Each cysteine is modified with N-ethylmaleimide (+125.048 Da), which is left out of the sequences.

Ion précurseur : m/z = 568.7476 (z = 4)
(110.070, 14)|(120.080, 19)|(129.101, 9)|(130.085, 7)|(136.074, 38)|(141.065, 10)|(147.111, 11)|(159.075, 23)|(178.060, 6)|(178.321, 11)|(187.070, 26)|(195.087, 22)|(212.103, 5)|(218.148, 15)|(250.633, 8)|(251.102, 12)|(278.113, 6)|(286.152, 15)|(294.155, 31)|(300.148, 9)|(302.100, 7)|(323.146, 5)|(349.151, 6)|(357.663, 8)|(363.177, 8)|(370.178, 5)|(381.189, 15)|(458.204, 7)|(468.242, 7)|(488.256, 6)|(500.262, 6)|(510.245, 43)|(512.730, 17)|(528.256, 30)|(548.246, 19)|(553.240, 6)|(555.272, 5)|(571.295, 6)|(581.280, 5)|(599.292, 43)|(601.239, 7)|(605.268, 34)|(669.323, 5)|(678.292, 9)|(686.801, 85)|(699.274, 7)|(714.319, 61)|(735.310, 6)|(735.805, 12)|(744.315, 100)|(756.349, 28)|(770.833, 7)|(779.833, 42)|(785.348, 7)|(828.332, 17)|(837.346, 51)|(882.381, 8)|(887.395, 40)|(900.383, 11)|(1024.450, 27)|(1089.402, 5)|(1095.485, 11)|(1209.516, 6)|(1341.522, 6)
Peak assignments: 110.070 = imm. H; 120.080 = imm. F; 129.101 = y1-H2O; 130.085 = y1-NH3; 136.074 = imm. Y; 147.111 = y1; 159.075 = int(AD-CO); 187.070 = int(AD); 195.087 = b2; 218.148 = y2; 251.102 = int(SY); 278.113 = int(YN); 294.155 = b3; 300.148 = b6^2+; 302.100 = int(DAD); 323.146 = int(NAH); 349.151 = int(YNA); 357.663 = b7^2+; 363.177 = b4-H2O; 381.189 = b4; 458.204 = y12^3+; 468.242 = y4; 500.262 = a5; 510.245 = b5-H2O; 512.730 = y9^2+; 528.256 = b5; 548.246 = y10^2+; 555.272 = y5; 571.295 = a6; 581.280 = b6-H2O; 599.292 = b6; 605.268 = y11^2+; 669.323 = y6; 678.292 = y12-NH3^2+; 686.801 = y12^2+; 714.319 = b7; 735.310 = y13-H2O^2+; 735.805 = y13-NH3^2+; 744.315 = y13^2+; 756.349 = y7; 770.833 = y14-H2O^2+; 779.833 = y14^2+; 785.348 = b8; 828.332 = y15-H2O^2+; 837.346 = y15^2+; 882.381 = b9-H2O; 887.395 = y8; 900.383 = b9; 1024.450 = y9; 1095.485 = y10; 1209.516 = y11
Candidate: GHVSFADADYNAHMSNSSYAK, very strong
Modifications: none; Molecular formula: C97H138N28O34S; Mass error: -1.7 ppm; Explained intensity: 92%; Bonds covered: 18 of 20; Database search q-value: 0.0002; Observed mass: 2270.961 Da

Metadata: The study's record names Yarrowia lipolytica and Rhodotorula toruloides. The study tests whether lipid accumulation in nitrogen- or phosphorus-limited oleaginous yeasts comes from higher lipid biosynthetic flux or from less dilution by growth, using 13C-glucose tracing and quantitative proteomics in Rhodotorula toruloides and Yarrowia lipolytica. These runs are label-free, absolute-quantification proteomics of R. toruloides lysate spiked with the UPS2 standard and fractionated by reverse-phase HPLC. Proteins were subjected to digestion with trypsin. Fragmentation mode: HCD.